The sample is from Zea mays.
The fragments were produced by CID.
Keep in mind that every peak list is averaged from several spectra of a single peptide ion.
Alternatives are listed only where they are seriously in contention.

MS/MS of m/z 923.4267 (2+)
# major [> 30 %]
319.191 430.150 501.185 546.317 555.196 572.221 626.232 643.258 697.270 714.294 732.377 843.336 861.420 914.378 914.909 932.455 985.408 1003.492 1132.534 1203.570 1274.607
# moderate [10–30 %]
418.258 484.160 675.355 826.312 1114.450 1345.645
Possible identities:
1) ADNEAAAAEAAEGEGAVATK (0.99)
PTMs: none
Calculated mass: 1844.8388 Da
Bond coverage: 13 of 19
Peak identities:
- 319.191: y3
- 418.258: y4
- 430.150: b4
- 484.160: b5-17
- 501.185: b5
- 546.317: y6
- 555.196: b6-17
- 572.221: b6
- 626.232: b7-17
- 643.258: b7
- 675.355: y7
- 697.270: b8-17
- 714.294: b8
- 732.377: y8
- 826.312: b9-17
- 843.336: b9
- 861.420: y9
- 914.378: b10
- 914.909: precursor-17^2
- 932.455: y10
- 985.408: b11
- 1003.492: y11
- 1114.450: b12
- 1132.534: y12
- 1203.570: y13
- 1274.607: y14
- 1345.645: y15